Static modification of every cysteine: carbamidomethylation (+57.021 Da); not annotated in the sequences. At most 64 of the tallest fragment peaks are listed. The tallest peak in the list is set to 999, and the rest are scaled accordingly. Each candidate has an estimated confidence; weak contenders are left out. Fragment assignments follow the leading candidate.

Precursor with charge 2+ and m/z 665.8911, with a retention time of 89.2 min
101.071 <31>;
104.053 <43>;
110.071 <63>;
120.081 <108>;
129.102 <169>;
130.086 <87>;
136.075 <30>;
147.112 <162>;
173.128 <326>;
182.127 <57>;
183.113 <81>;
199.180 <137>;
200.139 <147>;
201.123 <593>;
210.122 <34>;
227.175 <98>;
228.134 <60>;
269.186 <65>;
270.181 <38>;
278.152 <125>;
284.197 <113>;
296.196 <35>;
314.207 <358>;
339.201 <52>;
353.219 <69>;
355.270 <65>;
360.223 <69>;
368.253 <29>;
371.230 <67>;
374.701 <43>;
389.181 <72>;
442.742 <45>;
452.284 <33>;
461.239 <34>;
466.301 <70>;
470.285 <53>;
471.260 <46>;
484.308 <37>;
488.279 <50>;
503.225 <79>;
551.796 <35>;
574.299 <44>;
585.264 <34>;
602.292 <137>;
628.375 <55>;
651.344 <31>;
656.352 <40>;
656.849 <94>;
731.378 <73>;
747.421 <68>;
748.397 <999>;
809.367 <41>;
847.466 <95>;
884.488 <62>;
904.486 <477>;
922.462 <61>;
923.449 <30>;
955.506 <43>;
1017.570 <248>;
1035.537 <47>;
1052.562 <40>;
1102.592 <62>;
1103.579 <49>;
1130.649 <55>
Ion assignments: 101.071 -> immonium Q, 129.102 -> y(1)-H2O+, 130.086 -> y(1)-NH3+, 136.075 -> immonium Y, 147.112 -> y(1)+, 173.128 -> a(2)+, 183.113 -> b(2)-H2O+, 199.180 -> internal-II-CO, 201.123 -> b(2)+, 227.175 -> internal-II, 270.181 -> internal-IGV, 284.197 -> internal-IIG, 296.196 -> b(3)-H2O+, 314.207 -> b(3)+, 360.223 -> y(3)+, 374.701 -> y(6)++, 389.181 -> internal-PYQ, 466.301 -> b(5)-H2O+, 471.260 -> y(4)-NH3+, 484.308 -> b(5)+, 488.279 -> y(4)+, 503.225 -> internal-PYQN, 602.292 -> internal-PYQNV, 651.344 -> y(5)+, 748.397 -> y(6)+, 847.466 -> y(7)+, 904.486 -> y(8)+, 1017.570 -> y(9)+, 1130.649 -> y(10)+
ID: SIIIGVPYQNVK - confident, 99%
Modifications: none | Elemental formula: C62H103N15O17 | Mass error: +1.5 ppm | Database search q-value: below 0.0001 | Protein match: YcjH (BATR1942_03600, A0ABM5LV24) | Position in protein: 71-82 | Precursor neutral mass: 1329.768 Da | Stretches of unproven order: S1-I2, N10-V11

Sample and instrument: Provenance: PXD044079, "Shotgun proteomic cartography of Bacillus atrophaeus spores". Sample source (organism): Bacillus atrophaeus ATCC 9372. The sample: strain: ATCC 9372; material: spores; extract: SDS-PAGE single band, trypsin digest. Digestion enzyme: trypsin. Data were collected on Q Exactive HF.